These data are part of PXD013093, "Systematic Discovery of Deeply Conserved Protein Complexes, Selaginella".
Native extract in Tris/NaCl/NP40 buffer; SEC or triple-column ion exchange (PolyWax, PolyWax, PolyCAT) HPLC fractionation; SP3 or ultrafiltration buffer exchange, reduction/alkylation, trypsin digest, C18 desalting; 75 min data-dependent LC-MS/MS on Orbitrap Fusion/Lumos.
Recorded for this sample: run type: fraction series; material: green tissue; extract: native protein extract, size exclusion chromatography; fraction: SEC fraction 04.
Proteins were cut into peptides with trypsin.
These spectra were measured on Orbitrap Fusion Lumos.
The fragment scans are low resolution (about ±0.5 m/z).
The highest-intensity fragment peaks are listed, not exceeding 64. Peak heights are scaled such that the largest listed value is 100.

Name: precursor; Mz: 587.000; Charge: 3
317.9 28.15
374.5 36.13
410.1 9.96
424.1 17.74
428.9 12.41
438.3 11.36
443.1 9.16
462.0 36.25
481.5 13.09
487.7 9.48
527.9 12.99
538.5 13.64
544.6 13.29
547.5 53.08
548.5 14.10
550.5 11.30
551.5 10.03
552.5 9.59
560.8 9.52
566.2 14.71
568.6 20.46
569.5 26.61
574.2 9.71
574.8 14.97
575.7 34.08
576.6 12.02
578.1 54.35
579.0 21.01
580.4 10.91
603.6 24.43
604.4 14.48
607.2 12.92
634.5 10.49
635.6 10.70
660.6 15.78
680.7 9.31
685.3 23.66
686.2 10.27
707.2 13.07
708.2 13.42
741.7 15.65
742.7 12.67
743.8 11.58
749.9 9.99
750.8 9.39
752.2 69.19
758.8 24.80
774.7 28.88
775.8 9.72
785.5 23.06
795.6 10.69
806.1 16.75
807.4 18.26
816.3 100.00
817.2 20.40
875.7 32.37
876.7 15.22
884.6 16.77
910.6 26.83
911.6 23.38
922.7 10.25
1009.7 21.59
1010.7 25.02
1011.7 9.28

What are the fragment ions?
m/z 547.5: y4
m/z 660.6: y5 +L
m/z 774.7: y6 +N
m/z 875.7: y7 +T
m/z 438.3: y7(2+)
m/z 566.2: y10(2+) +GVV
m/z 752.2: y13(2+) +NEE
m/z 816.3: y14(2+) +K
m/z 785.5: b7
m/z 884.6: b8 +V
m/z 443.1: b8(2+)
m/z 550.5: b10(2+) +TN
m/z 607.2: b11(2+) +L
m/z 680.7: b12(2+) +F
m/z 758.8: b13(2+) +R
m/z 548.5: y4 isotope
m/z 775.8: y6 isotope
m/z 876.7: y7 isotope

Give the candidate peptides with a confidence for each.
KKNEEGVVTNLFRPK (99%)